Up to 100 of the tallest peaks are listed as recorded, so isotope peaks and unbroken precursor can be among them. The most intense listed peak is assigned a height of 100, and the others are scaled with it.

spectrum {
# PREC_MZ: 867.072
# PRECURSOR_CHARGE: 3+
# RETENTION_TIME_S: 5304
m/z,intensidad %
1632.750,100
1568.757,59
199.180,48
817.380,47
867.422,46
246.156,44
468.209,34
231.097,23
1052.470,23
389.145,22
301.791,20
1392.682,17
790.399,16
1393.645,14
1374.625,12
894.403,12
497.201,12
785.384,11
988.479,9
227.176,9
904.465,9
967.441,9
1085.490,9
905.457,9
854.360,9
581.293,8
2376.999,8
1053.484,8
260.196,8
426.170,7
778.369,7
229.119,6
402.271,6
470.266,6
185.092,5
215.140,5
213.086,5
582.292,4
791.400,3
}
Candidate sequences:
- EDLDFYAIPPSADIGQAEM[Oxidation]MEIK: possible
- EDLDFYAIPPSADIGQAEMM[Oxidation]EIK: unlikely
The site of the modification is ambiguous.
Ion assignments for the leading candidate:
y(2)	260.20
PPSAD internal	468.21
DFYA internal	497.20
PPSADI internal	581.29
PPSADI internal+i	582.29
b(7)	854.36
b(8)	967.44
y(9)-CH4SO	988.48
y(9)	1052.47
y(15)-CH4SO	1568.76
y(15)	1632.75

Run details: Material from Sordaria macrospora was analysed. Sample details: strain: R19027 (wild type); genotype: wild type; genome: PRJNA391581; material: mycelium; time: 7 days; medium: BMM liquid medium; method: trypsin digestion, pH 8. Proteins were cut into peptides with trypsin.